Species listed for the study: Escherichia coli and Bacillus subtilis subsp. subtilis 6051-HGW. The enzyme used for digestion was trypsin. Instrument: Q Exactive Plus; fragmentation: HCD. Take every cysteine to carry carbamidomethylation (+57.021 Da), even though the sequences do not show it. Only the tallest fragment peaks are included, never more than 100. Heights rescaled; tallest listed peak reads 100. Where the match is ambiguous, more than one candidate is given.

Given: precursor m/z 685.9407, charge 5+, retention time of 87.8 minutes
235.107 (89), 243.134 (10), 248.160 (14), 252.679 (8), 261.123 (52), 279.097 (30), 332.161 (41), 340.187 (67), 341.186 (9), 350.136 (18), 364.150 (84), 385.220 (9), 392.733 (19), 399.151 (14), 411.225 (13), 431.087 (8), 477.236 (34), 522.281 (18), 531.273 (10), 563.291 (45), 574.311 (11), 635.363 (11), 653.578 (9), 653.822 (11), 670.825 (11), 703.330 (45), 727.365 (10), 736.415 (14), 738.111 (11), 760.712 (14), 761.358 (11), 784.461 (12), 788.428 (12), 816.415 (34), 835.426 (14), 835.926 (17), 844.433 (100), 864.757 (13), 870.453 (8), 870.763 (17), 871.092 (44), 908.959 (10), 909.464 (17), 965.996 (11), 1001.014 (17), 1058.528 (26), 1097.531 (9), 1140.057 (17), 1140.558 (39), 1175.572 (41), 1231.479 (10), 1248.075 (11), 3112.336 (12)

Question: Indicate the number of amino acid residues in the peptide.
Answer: It has 29 residues.

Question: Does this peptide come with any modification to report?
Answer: No modifications to list.

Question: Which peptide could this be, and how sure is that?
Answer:
  AYELPELPYAYDALEPHIDKETMTIHHTK	99%

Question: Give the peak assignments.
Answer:
m/z 235.107: b2
m/z 243.134: internal-EL
m/z 248.160: y2
m/z 261.123: internal-PY
m/z 279.097: internal-YD
m/z 332.161: internal-PYA
m/z 340.187: internal-ELP
m/z 350.136: internal-AYD
m/z 364.150: b3
m/z 385.220: y3
m/z 411.225: internal-ALEP
m/z 477.236: b4
m/z 522.281: y4
m/z 563.291: y14+++
m/z 635.363: y5
m/z 670.825: y11++
m/z 703.330: b6
m/z 736.415: y6
m/z 816.415: b7
m/z 835.426: y14-H2O++
m/z 835.926: y14-NH3++
m/z 844.433: y14++
m/z 870.763: y22+++
m/z 871.092: y22+++ iso1
m/z 908.959: y15++
m/z 909.464: y15++ iso1
m/z 1001.014: y17++
m/z 1058.528: y18++
m/z 1097.531: y9
m/z 1140.057: y19++
m/z 1140.558: y19++ iso1
m/z 1175.572: y20++

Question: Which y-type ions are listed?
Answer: y2, y3, y4, y5, y6, y9, y11, y14, y15, y17, y18, y19, y20 and y22.

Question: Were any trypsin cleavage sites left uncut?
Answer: Total missed: 1 (after K20).

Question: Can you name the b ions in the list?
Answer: b2, b3, b4, b6 and b7.